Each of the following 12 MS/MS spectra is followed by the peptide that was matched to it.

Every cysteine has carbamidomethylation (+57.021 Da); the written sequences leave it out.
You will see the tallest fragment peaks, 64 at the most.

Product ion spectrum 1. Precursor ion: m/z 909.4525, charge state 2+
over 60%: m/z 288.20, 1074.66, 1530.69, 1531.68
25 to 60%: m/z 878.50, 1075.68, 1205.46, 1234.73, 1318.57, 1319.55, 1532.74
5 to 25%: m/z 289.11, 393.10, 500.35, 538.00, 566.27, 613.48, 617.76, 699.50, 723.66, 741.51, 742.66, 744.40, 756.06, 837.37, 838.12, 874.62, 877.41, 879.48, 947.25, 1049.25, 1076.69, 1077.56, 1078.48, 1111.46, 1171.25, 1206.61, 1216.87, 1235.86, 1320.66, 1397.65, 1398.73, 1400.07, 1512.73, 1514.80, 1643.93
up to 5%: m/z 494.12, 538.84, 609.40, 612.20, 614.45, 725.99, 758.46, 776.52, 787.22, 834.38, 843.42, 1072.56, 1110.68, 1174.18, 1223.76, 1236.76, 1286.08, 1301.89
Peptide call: GSYIYCPVHQLPDIR (0.99)
Modifications: only the fixed ones; Mass error: -1.4 ppm; Bond coverage: 11 of 14; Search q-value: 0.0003; Protein: DNA topoisomerase 4 subunit A (parC, Q45066); Organism: Bacillus subtilis
Ions assigned:
y2+ 288.20
y4+ 500.35
y9++ 538.00
b5-H2O+ 566.27
y5+ 613.48
y5+ M+1 614.45
y10++ 617.76
y11++ 699.50
y6+ 741.51
y6+ M+1 742.66
b6+ 744.40
y12++ 756.06
y13++ 837.37
y7+ 878.50
y7+ M+1 879.48
y9+ 1074.66
y9+ M+1 1075.68
b9+ 1077.56
b9+ M+1 1078.48
b10+ 1205.46
b10+ M+1 1206.61
y10+ 1234.73
y10+ M+1 1235.86
b11+ 1318.57
b11+ M+1 1319.55
y11+ 1397.65
b13-H2O+ 1512.73
b13+ 1530.69
b13+ M+1 1531.68
b14+ 1643.93

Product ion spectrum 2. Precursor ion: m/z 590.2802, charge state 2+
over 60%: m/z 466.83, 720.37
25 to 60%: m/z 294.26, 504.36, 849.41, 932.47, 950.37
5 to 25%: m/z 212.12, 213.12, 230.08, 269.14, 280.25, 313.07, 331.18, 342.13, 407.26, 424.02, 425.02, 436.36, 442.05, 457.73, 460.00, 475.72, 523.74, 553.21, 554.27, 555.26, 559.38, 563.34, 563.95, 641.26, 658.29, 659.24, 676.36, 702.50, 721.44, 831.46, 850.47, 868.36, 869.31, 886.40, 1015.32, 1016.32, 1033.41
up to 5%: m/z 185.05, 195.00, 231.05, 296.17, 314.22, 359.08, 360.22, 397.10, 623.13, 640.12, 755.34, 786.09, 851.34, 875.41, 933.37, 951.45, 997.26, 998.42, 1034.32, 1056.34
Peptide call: DNTEESPIFK (0.99)
Modifications: none; Mass error: +0.3 ppm; Bond coverage: 8 of 9; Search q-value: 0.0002; Protein: Replication initiation factor RepA (repA, Q84BM6); Organism: Bacillus subtilis
Ions assigned:
b2-H2O+ 212.12
b2-NH3+ 213.12
b2+ 230.08
y2+ 294.26
y5++ 296.17
b3-H2O+ 313.07
b3+ 331.18
y3+ 407.26
b4-H2O+ 442.05
b4+ 460.00
y8-H2O++ 466.83
y8++ 475.72
y4+ 504.36
y9-H2O++ 523.74
b6-H2O+ 658.29
b6+ 676.36
y6-H2O+ 702.50
y6+ 720.37
y6+ M+1 721.44
b7-H2O+ 755.34
y7-H2O+ 831.46
y7+ 849.41
y7+ M+1 850.47
b8-H2O+ 868.36
b8+ 886.40
y8+ 950.37
y8+ M+1 951.45
b9-H2O+ 1015.32
b9+ 1033.41
b9+ M+1 1034.32

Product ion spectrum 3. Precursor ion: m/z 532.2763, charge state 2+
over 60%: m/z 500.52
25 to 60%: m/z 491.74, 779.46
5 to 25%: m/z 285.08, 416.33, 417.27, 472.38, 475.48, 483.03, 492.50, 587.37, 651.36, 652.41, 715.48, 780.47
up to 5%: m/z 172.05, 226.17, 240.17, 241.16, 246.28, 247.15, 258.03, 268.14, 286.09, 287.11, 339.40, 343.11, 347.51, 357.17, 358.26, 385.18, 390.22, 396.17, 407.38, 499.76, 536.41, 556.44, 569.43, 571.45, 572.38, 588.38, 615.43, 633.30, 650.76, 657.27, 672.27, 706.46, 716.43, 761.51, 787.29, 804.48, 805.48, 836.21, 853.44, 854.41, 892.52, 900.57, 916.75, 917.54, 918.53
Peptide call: NGIKDEM[+15.9949]IK (0.99)
Modifications: oxidation on M7; Mass error: +0.1 ppm; Bond coverage: 8 of 8; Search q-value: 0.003; Protein: Type II restriction enzyme BsuMI component YdiS (ydiS, O34885); Organism: Bacillus subtilis
Ions assigned:
b2+ 172.05
b3-NH3+ 268.14
b3+ 285.08
b4-NH3+ 396.17
y3+ 407.38
y8++ 475.48
y4+ 536.41
y5-H2O+ 633.30
y5+ 651.36
y5+ M+1 652.41
y6-H2O+ 761.51
y6+ 779.46
y6+ M+1 780.47
b7+ 804.48
b7+ M+1 805.48
y7+ 892.52
b8-NH3+ 900.57
b8+ 917.54
b8+ M+1 918.53

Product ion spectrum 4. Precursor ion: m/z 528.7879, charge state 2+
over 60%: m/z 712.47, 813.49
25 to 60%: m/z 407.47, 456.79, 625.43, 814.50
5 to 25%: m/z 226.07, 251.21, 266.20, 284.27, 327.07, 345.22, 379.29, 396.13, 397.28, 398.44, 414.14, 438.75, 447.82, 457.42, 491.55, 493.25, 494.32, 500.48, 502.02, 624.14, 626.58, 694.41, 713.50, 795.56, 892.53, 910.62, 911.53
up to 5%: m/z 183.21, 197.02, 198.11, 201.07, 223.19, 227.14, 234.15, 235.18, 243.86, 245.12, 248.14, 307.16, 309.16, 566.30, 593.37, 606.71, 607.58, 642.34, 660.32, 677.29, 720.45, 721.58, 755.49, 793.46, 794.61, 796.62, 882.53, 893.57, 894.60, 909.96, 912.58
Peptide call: GSVTSLDLHK (0.99)
Modifications: none; Mass error: +0.1 ppm; Bond coverage: 7 of 9; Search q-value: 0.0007; Protein: Probable ribosomal RNA small subunit methyltransferase B (rsmB, P94464); Organism: Bacillus subtilis
Ions assigned:
b3-H2O+ 226.07
y2-H2O+ 266.20
y2+ 284.27
b4+ 345.22
y3-H2O+ 379.29
y3+ 397.28
y7++ 407.47
y8-H2O++ 447.82
y8++ 456.79
y5+ 625.43
y5+ M+1 626.58
b7-H2O+ 642.34
b7+ 660.32
y6-H2O+ 694.41
y6+ 712.47
y6+ M+1 713.50
b8-H2O+ 755.49
y7-H2O+ 795.56
y7-H2O+ M+1 796.62
y7+ 813.49
y7+ M+1 814.50
a9+ 882.53
b9-H2O+ 892.53
b9-H2O+ M+1 893.57
b9+ 910.62
b9+ M+1 911.53

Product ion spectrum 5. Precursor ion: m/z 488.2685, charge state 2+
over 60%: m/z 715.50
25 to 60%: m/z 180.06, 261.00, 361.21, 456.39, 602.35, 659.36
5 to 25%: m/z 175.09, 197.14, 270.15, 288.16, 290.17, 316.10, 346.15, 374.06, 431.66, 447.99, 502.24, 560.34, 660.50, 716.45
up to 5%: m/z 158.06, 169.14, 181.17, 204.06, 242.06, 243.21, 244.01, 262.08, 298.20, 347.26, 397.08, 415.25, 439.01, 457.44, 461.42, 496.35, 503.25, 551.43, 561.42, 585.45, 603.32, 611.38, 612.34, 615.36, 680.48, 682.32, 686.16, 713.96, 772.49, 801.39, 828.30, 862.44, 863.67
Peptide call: LM[+15.9949]LQIADR (0.99)
Modifications: oxidation on M2; Mass error: +0.6 ppm; Bond coverage: 7 of 7; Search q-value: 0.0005; Protein: Probable tRNA sulfurtransferase (thiI, O34595); Organism: Bacillus subtilis
Ions assigned:
y1+ 175.09
b2-H2O+ 243.21
b2+ 261.00
y2+ 290.17
a3+ 346.15
y3+ 361.21
b3+ 374.06
y7++ 431.66
b4+ 502.24
b4+ M+1 503.25
y5+ 602.35
y5+ M+1 603.32
b5+ 615.36
y6+ 715.50
y6+ M+1 716.45
b7+ 801.39
y7+ 862.44

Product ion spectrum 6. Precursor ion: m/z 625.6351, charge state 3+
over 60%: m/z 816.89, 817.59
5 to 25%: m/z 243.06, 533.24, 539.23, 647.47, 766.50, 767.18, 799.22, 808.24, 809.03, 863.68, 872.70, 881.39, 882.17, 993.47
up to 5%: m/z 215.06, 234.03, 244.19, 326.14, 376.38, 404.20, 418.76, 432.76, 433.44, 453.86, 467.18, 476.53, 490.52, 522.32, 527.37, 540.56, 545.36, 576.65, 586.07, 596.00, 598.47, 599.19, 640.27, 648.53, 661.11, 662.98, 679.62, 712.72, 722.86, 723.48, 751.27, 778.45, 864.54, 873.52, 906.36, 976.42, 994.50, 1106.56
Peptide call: LETSSNHLSQMNEGISK (0.99)
Modifications: none; Mass error: -0.3 ppm; Bond coverage: 10 of 16; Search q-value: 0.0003; Protein: Methyl-accepting chemotaxis protein TlpB (tlpB, P39217); Organism: Bacillus subtilis
Ions assigned:
a2+ 215.06
b2+ 243.06
b8-H2O++ 432.76
y5+ 533.24
y6+ 647.47
y6+ M+1 648.53
y13++ 722.86
b7-H2O+ 751.27
y14++ 766.50
y7+ 778.45
y15-H2O++ or y15-NH3++ 808.24
y15++ 816.89
y16-H2O++ or y16-NH3++ 872.70
y16++ 881.39
y8+ 906.36
y9+ 993.47
y9+ M+1 994.50
y10+ 1106.56

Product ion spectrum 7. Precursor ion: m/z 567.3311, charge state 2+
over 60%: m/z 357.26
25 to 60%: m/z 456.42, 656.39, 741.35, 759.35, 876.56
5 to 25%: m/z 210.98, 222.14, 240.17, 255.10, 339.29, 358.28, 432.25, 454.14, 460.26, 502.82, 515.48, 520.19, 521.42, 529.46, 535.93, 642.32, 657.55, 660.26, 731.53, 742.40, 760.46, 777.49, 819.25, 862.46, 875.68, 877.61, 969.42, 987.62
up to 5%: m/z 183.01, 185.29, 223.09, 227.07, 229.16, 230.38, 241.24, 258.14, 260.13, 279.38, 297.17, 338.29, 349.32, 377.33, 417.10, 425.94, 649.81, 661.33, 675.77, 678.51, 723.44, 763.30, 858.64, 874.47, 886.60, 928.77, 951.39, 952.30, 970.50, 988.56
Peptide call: EKGYSLVPLK (0.99)
Modifications: none; Mass error: -1.4 ppm; Bond coverage: 6 of 9; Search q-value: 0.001; Protein: SsrA-binding protein (smpB, O32230); Organism: Bacillus subtilis
Ions assigned:
b2-H2O+ 240.17
b2+ 258.14
y2+ 260.13
b3-H2O+ 297.17
y3-H2O+ 339.29
y3+ 357.26
y3+ M+1 358.28
y4+ 456.42
b4-H2O+ 460.26
y9++ 502.82
y6+ 656.39
y6+ M+1 657.55
b6+ 678.51
b7-H2O+ 759.35
b7+ 777.49
y8-H2O+ 858.64
b8+ 874.47
y8+ 876.56
y8+ M+1 877.61

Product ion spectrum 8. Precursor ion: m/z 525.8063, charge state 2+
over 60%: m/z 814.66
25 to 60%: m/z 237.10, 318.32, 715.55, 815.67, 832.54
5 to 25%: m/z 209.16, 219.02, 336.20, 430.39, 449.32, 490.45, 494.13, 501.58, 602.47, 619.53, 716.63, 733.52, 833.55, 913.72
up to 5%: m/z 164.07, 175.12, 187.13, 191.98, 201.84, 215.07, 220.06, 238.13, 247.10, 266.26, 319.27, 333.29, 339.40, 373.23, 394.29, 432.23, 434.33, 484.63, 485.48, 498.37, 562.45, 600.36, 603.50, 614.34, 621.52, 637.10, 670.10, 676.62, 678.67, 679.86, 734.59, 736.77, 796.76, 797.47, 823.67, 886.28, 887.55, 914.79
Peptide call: HVVITAGPTR (0.99)
Modifications: none; Mass error: -0.1 ppm; Bond coverage: 6 of 9; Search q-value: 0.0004; Protein: Coenzyme A biosynthesis bifunctional protein CoaBC (coaBC, O35033); Organism: Bacillus subtilis
Ions assigned:
a2+ 209.16
b2+ 237.10
b3-H2O+ 318.32
b3+ 336.20
y3+ 373.23
y4+ 430.39
b4+ 449.32
y6+ 602.47
b6+ 621.52
b7+ 678.67
y7+ 715.55
y7+ M+1 716.63
y8+ 814.66
y8+ M+1 815.67
y9+ 913.72
y9+ M+1 914.79

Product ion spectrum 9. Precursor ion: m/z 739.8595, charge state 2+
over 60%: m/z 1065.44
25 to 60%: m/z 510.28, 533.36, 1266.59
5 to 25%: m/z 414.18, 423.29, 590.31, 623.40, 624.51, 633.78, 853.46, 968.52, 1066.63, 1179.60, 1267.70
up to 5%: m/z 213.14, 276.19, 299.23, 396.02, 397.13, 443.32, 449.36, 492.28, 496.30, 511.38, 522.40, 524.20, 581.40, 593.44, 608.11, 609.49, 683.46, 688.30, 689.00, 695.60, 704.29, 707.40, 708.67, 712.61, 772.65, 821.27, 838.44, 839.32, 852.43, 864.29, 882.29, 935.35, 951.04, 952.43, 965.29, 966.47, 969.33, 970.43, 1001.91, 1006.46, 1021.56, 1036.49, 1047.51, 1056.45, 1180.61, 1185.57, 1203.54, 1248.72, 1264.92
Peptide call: LVSNPDDDISFTR (0.99)
Modifications: none; Mass error: -0.3 ppm; Bond coverage: 10 of 12; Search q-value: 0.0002; Protein: ATP-dependent DNA helicase PcrA (pcrA, O34580); Organism: Bacillus subtilis
Ions assigned:
b2+ 213.14
y2+ 276.19
b4+ 414.18
y3+ 423.29
y4+ 510.28
b5+ 511.38
y9++ 533.36
y10++ 590.31
y5+ 623.40
y5+ M+1 624.51
y11++ 633.78
y12++ 683.46
b8-H2O+ 838.44
b8-NH3+ 839.32
y7+ 853.46
b9-NH3+ 952.43
y8+ 968.52
y8+ M+1 969.33
y9-H2O+ 1047.51
b10+ 1056.45
y9+ 1065.44
y9+ M+1 1066.63
y10+ 1179.60
y10+ M+1 1180.61
b11-H2O+ 1185.57
y11-H2O+ 1248.72
y11+ 1266.59
y11+ M+1 1267.70

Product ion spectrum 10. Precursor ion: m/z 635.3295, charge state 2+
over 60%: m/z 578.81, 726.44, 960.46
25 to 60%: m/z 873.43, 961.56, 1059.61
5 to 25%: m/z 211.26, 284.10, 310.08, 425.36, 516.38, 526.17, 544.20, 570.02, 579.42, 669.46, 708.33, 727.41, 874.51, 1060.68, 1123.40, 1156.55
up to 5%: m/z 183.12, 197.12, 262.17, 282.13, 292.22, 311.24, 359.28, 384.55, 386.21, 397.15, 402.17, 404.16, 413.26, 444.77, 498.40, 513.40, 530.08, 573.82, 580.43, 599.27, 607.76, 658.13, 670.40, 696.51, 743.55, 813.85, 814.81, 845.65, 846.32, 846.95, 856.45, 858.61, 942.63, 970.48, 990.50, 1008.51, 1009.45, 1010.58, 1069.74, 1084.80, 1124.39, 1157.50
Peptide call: LPVSFGPFYDK (0.99)
Modifications: none; Mass error: +0.3 ppm; Bond coverage: 9 of 10; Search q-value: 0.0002; Protein: Teichoic acid poly(glycerol phosphate) polymerase (tagF, P13485); Organism: Bacillus subtilis
Ions assigned:
a2+ 183.12
b2+ 211.26
y2+ 262.17
b3-H2O+ 292.22
b3+ 310.08
b4+ 397.15
y3+ 425.36
a5+ 516.38
b5+ 544.20
y10-H2O++ 570.02
y10++ 578.81
y5+ 669.46
y6-H2O+ 708.33
y6+ 726.44
y6+ M+1 727.41
b8+ 845.65
y7-NH3+ 856.45
y7+ 873.43
y7+ M+1 874.51
y8+ 960.46
y8+ M+1 961.56
b9-H2O+ 990.50
b9+ 1008.51
y9+ 1059.61
y9+ M+1 1060.68
b10+ 1123.40
b10+ M+1 1124.39
y10+ 1156.55
y10+ M+1 1157.50

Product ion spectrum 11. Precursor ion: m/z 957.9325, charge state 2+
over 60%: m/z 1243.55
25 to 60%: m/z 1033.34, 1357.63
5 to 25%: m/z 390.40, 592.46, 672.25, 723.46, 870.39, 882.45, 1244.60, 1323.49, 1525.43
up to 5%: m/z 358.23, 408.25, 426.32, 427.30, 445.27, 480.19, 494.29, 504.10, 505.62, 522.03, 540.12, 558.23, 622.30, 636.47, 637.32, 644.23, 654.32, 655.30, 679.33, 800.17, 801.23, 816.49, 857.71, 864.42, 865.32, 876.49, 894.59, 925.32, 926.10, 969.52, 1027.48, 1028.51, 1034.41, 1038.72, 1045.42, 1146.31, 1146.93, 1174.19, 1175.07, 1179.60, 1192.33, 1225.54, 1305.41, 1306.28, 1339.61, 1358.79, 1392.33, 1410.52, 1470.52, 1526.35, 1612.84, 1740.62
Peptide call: SLDELNPIYM[+15.9949]MSDSGAR (0.98)
Modifications: oxidation on M10; Mass error: +0.3 ppm; Bond coverage: 11 of 16; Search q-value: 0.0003; Protein: DNA-directed RNA polymerase subunit beta' (rpoC, P37871); Organism: Bacillus subtilis
Ions assigned:
y4+ 390.40
b4+ 445.27
b5-H2O+ 540.12
b5+ 558.23
y6+ 592.46
b6-H2O+ 654.32
b6-NH3+ 655.30
b6+ 672.25
y7+ 723.46
b8-H2O+ 864.42
b8-H2O+ M+1 865.32
y8+ 870.39
b8+ 882.45
y9+ 1033.34
y9+ M+1 1034.41
b9+ 1045.42
y10+ 1146.31
b10+ 1192.33
y11-H2O+ 1225.54
y11+ 1243.55
y11+ M+1 1244.60
b11+ 1323.49
y12+ 1357.63
y12+ M+1 1358.79
b12+ 1410.52
y13+ 1470.52
b13+ 1525.43
b13+ M+1 1526.35
b16+ 1740.62

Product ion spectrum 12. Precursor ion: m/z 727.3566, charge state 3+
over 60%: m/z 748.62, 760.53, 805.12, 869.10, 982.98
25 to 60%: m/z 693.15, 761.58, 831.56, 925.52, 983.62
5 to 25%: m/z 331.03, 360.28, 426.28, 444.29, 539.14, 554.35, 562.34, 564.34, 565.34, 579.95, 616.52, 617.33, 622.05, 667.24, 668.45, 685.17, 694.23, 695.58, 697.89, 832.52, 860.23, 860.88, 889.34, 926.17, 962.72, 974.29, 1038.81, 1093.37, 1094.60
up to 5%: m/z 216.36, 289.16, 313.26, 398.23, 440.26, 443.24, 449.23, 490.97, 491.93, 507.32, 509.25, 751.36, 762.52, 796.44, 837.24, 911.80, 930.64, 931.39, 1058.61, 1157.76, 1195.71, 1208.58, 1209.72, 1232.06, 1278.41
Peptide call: NTDLQITYNFNM[+15.9949]VAIHNR (0.99)
Modifications: oxidation on M12; Mass error: -0.0 ppm; Bond coverage: 9 of 17; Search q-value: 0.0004; Protein: DNA topoisomerase 4 subunit A (parC, Q45066); Organism: Bacillus subtilis
Ions assigned:
y2+ 289.16
b3+ 331.03
y3+ 426.28
b4+ 444.29
b5-H2O+ 554.35
y10++ 616.52
b6-H2O+ 667.24
b6+ 685.17
y11++ 697.89
y12++ 748.62
y13++ 805.12
y14-H2O++ or y14-NH3++ 860.23
y14++ 869.10
y15++ 925.52
y16++ 982.98

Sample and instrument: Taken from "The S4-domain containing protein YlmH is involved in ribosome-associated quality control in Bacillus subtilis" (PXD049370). Taxon: Bacillus subtilis subsp. subtilis str. 168. The study looks for new ribosome rescue factors in Bacillus subtilis and identifies YlmH as a ribosome-associated quality control factor. Proteomics of anti-FLAG pull-downs (YlmH-FLAG, other tagged proteins and an untagged control) confirmed that YlmH co-purifies with 50S ribosomal subunit proteins. The peptides come from proteins digested with trypsin. Mass spectrometer: Q Exactive Plus. Fragment tolerance: 0.5 m/z.